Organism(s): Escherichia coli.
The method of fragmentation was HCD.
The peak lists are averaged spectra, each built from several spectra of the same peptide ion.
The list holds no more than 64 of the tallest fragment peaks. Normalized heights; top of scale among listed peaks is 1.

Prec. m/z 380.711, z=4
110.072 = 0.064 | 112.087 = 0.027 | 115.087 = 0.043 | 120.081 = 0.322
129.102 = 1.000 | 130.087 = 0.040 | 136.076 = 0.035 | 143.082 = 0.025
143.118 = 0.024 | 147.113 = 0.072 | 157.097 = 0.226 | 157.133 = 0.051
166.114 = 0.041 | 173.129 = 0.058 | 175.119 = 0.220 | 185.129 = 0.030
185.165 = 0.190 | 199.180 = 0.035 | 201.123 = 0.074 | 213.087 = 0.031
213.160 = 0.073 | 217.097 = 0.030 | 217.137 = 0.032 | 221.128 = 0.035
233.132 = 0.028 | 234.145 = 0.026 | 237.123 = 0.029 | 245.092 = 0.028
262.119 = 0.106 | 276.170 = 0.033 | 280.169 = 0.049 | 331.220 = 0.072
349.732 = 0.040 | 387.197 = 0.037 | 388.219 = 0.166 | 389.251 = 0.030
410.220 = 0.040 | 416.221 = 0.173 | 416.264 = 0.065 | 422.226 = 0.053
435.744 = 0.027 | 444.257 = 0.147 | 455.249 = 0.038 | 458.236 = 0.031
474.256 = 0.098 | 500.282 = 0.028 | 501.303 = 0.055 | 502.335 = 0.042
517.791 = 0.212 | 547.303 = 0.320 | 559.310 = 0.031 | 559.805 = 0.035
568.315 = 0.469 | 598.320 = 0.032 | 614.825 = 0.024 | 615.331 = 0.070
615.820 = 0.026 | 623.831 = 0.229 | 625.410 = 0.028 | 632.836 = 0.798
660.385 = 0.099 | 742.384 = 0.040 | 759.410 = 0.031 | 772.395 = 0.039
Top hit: VGVETFKAEVERR - 99%
Modifications: none
Theoretical neutral mass: 1518.8154 Da
Matched intensity: 62%
Protein: Sulfite reductase [NADPH] hemoprotein beta-component (cysI, P17846)
Location: 314-326
Order not fixed by the main ion series: A8-E9, V10-E11
Annotated peaks:
| m/z | ion |
|---|---|
| 112.087 | Imm-R-17 |
| 120.081 | Imm-F |
| 129.102 | a2 |
| 157.097 | b2 |
| 166.114 | y2(2+) |
| 175.119 | y1 |
| 276.170 | int FK |
| 280.169 | y4(2+) |
| 331.220 | y2 |
| 422.226 | y10(3+) |
| 435.744 | y7-17(2+) |
| 444.257 | y7(2+) |
| 455.249 | y11(3+) |
| 474.256 | y12(3+) |
| 517.791 | y8(2+) |
| 559.805 | y9-17(2+) |
| 568.315 | y9(2+) |
| 623.831 | y10-18(2+) |
| 632.836 | y10(2+) |
| 742.384 | y6-17 |
| 759.410 | y6 |